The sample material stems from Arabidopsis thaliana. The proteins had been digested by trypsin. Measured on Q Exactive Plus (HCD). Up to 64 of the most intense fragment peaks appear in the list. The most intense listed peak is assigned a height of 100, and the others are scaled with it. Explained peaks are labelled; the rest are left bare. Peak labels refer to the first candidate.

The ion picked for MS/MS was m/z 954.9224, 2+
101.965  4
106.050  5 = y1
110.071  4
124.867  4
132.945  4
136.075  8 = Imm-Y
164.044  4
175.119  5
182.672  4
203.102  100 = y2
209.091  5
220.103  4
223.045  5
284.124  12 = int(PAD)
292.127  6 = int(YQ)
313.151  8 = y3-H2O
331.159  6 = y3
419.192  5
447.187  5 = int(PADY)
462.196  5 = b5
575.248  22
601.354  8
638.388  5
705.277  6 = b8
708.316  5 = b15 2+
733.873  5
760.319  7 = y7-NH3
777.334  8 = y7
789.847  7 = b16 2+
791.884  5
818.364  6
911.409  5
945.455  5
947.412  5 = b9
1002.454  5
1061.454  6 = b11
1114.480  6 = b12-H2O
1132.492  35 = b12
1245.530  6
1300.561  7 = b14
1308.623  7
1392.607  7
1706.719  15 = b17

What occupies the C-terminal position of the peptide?
Serine, i.e. S.

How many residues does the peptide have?
19 residues in total.

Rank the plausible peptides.
AGGEFGGEK[GG]GGAPADYQPS
Estimated confidence: almost certain

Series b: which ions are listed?
b5, b8, b9, b11, b12, b14, b15, b16 and b17.

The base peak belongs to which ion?
The annotation at m/z 203.102 is y2, which stands for the last 2 residues (PS), charge 1+.

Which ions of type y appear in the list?
y1, y2, y3 and y7.